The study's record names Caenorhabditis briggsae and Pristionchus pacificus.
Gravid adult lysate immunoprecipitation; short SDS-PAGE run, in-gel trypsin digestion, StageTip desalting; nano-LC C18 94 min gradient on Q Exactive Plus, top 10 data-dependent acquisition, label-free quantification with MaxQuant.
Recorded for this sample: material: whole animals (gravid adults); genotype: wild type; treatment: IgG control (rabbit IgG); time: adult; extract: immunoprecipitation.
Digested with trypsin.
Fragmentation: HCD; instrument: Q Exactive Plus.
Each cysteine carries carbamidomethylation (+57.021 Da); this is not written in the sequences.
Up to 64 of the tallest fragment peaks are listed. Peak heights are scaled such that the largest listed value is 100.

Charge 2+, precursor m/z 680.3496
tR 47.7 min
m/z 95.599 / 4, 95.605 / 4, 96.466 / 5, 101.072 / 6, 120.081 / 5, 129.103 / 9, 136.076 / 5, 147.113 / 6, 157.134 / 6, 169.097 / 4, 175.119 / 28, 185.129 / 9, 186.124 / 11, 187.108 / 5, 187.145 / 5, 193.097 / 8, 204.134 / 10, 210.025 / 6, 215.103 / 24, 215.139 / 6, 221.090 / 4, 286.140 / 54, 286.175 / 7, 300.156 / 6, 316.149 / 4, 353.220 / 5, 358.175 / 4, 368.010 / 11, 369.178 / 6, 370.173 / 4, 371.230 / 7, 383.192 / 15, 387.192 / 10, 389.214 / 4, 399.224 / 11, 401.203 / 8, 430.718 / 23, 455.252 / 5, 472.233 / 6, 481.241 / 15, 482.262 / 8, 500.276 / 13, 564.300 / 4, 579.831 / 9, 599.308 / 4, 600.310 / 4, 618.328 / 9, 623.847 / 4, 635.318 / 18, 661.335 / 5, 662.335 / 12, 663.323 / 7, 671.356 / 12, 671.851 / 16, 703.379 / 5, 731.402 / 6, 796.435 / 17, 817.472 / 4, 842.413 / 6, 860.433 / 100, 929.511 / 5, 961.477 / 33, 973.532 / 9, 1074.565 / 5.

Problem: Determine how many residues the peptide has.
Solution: It has 13 residues.

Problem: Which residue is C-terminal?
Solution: Lysine, written K.

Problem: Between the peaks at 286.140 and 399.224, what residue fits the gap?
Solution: The observed gap, 113.084, agrees with the residue mass of leucine or isoleucine (L/I), 113.084.

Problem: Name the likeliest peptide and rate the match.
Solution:
1) VDALTPQM[+15.9949]VNAGK (confidence 0.99)

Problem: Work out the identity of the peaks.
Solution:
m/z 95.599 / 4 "?", 95.605 / 4 "?", 96.466 / 5 "?", 101.072 / 6 "Imm-Q", 120.081 / 5 "?", 129.103 / 9 "y_1-H2O", 136.076 / 5 "?", 147.113 / 6 "y_1", 157.134 / 6 "internal-AL-CO", 169.097 / 4 "?", 175.119 / 28 "?", 185.129 / 9 "internal-AL", 186.124 / 11 "y_2-H2O", 187.108 / 5 "a_2", 187.145 / 5 "internal-LT-CO", 193.097 / 8 "?", 204.134 / 10 "y_2", 210.025 / 6 "?", 215.103 / 24 "b_2", 215.139 / 6 "internal-LT", 221.090 / 4 "?", 286.140 / 54 "b_3", 286.175 / 7 "internal-ALT", 300.156 / 6 "internal-DAL", 316.149 / 4 "?", 353.220 / 5 "?", 358.175 / 4 "?", 368.010 / 11 "?", 369.178 / 6 "?", 370.173 / 4 "?", 371.230 / 7 "a_4", 383.192 / 15 "?", 387.192 / 10 "?", 389.214 / 4 "y_4", 399.224 / 11 "b_4", 401.203 / 8 "internal-DALT", 430.718 / 23 "y_8^2", 455.252 / 5 "?", 472.233 / 6 "y_9-H2O^2", 481.241 / 15 "y_9^2", 482.262 / 8 "b_5-H2O", 500.276 / 13 "b_5", 564.300 / 4 "y_11-H2O^2", 579.831 / 9 "?", 599.308 / 4 "?", 600.310 / 4 "?", 618.328 / 9 "?", 623.847 / 4 "?", 635.318 / 18 "y_6", 661.335 / 5 "?", 662.335 / 12 "?", 663.323 / 7 "?", 671.356 / 12 "?", 671.851 / 16 "?", 703.379 / 5 "?", 731.402 / 6 "?", 796.435 / 17 "y_8-CH4SO", 817.472 / 4 "?", 842.413 / 6 "?", 860.433 / 100 "y_8", 929.511 / 5 "?", 961.477 / 33 "y_9", 973.532 / 9 "?", 1074.565 / 5 "y_10".